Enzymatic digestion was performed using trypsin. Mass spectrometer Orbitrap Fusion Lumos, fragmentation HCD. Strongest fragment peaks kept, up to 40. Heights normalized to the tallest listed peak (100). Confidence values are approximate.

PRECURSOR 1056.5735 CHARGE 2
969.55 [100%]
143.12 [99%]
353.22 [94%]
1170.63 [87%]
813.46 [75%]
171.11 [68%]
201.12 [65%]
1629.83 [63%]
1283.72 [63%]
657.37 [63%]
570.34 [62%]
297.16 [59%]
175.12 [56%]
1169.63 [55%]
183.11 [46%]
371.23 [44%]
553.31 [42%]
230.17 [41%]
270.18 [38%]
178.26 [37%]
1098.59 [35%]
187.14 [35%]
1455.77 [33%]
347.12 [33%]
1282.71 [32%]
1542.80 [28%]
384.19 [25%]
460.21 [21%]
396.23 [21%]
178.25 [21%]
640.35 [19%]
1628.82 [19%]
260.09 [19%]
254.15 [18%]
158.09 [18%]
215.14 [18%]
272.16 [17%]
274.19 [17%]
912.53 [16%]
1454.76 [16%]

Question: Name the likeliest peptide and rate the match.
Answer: GIVTISSGDIAEGVGVSPAQVR
Assignment confidence: 99%

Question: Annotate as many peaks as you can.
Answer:
969.55  y10
143.12  a2
353.22  b4-H2O
813.46  y8
171.11  b2
201.12  VT internal
657.37  y6
570.34  y5
297.16  PAQ internal
175.12  y1
1169.63  y12
183.11  VT-H2O internal
371.23  b4
553.31  y5-NH3
270.18  b3
1098.59  y11
187.14  TI-CO internal
1455.77  b16
347.12  SSGD internal
1282.71  y13
1542.80  b17
384.19  SPAQ internal
396.23  PAQV internal
640.35  y6-NH3
1628.82  y17
260.09  SGD internal
158.09  y1-NH3
215.14  TI internal
274.19  y2
912.53  y9
1454.76  y15

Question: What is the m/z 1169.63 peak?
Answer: m/z: 1169.63 | Ion: y12 | Description: the last 12 residues (AEGVGVSPAQVR), charge 1+

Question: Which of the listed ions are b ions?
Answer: b2, b3, b4, b16 and b17.